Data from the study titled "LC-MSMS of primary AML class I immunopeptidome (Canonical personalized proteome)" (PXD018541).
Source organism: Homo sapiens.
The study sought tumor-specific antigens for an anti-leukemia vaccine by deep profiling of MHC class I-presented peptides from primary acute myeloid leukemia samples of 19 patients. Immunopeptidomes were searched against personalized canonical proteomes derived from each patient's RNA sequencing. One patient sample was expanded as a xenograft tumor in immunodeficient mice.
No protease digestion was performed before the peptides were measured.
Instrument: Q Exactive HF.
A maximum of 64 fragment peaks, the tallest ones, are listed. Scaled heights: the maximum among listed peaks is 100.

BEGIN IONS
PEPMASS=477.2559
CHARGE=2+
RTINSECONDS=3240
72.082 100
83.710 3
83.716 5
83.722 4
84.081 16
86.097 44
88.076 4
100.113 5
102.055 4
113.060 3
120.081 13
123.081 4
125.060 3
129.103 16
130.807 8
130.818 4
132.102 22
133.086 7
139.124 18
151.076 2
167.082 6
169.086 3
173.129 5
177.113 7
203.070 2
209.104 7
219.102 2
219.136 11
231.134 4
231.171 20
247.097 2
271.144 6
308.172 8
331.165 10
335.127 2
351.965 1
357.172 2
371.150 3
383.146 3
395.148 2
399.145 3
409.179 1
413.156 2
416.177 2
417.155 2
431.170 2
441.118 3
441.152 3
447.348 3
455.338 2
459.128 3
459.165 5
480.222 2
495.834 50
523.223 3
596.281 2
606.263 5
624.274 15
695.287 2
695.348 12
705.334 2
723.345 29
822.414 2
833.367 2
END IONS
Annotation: {"imm(V)": 72.082, "imm(L/I)": 86.097, "y(1)": 132.102, "b(2)": 209.104, "y(2)": 231.171, "b(3)": 308.172, "b(5)": 480.222, "a(7)": 596.281, "b(7)-H2O": 606.263, "b(7)": 624.274, "a(8)": 695.348, "b(8)-H2O": 705.334, "b(8)": 723.345, "b(9)": 822.414}
Proposed sequence: AHVGDSGVVL - 99%
Chemical formula: C41H68N12O14; Matched intensity: 50%; Bond coverage: 6 of 9; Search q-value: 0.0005; Measured neutral mass: 952.497 Da